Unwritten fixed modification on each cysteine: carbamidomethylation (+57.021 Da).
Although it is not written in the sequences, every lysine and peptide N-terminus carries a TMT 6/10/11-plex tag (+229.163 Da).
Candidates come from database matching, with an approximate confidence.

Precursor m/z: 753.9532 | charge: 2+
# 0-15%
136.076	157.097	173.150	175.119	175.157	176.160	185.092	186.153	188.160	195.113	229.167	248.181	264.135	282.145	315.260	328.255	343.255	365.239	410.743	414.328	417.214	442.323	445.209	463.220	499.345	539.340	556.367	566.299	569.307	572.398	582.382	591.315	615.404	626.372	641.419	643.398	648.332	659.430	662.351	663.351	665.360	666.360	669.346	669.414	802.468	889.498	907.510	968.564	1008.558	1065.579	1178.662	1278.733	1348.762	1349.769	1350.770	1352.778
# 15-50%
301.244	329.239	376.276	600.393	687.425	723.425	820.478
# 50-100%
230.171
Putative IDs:
- VLGTSPPSYK: firm
Modified residues: only the fixed ones; Chemical formula: C64[13C]8H117N13[15N]2O19; Explained intensity: 80%; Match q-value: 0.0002; Protein match: Hyaluronan and proteoglycan link protein 2 (Hapln2, Q9ESM3); Position in protein: 59-68; Organism: Mus musculus; Neutral mass: 1505.892 Da; Residues the ladder does not order: none
What each peak is: 376.276 y1, 539.340 y2, 626.372 y3, 723.425 y4, 820.478 y5, 410.743 y5 2+, 907.510 y6, 1008.558 y7, 1065.579 y8, 1178.662 y9, 329.239 b1, 442.323 b2, 499.345 b3, 600.393 b4, 687.425 b5, 968.564 b8, 802.468 y5-H2O, 889.498 y6-H2O, 582.382 b4-H2O, 669.414 b5-H2O, 301.244 a1, 414.328 a2, 572.398 a4, 659.430 a5, 157.097 internal-SP-CO, 185.092 internal-SP, 195.113 internal-PP, 264.135 internal-SPP-H2O, 282.145 internal-SPP, 445.209 internal-PPSY, 136.076 imm(Y), 230.171 cleaved tag

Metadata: Sample source (organism): Mus musculus. Sample details: material: spinal cord, Triton X-100 insoluble fraction; extract: 0.5% Triton X-100 insoluble fraction. For digestion, trypsin was used. Mass spectrometer used: Orbitrap Fusion Lumos.